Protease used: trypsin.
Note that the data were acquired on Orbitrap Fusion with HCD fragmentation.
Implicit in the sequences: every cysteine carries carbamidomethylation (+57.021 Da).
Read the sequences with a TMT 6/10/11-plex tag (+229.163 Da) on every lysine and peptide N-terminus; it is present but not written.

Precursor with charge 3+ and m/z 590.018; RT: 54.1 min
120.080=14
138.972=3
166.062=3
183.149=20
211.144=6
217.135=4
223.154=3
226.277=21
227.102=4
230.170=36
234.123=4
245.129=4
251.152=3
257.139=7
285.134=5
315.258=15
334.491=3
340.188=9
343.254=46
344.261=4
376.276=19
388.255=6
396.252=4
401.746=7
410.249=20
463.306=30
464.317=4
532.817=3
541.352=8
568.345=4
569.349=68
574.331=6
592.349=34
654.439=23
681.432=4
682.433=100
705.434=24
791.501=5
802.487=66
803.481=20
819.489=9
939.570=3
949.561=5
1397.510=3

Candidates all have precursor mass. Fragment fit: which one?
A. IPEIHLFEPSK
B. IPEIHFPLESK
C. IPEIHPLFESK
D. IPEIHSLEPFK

Choose B, IPEIHFPLESK.

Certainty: 0.99
Ion assignments: 120.08 = F immonium | 183.15 = PL-28 internal | 211.14 = PL internal | 217.14 = FP-28 internal | 223.15 = y2-18^2 | 227.10 = PE internal | 230.17 = whole tag | 245.13 = FP internal | 251.15 = IH internal | 257.14 = HF-28 internal | 285.13 = HF internal | 315.26 = a1 | 340.19 = PEI internal | 343.25 = b1 | 376.28 = y1 | 401.75 = y5^2 | 410.25 = b5^2 | 463.31 = y2 | 541.35 = a3 | 569.35 = b3 | 592.35 = y3 | 654.44 = a4 | 682.43 = b4 | 705.43 = y4 | 791.50 = a5 | 802.49 = y5 | 819.49 = b5 | 949.56 = y6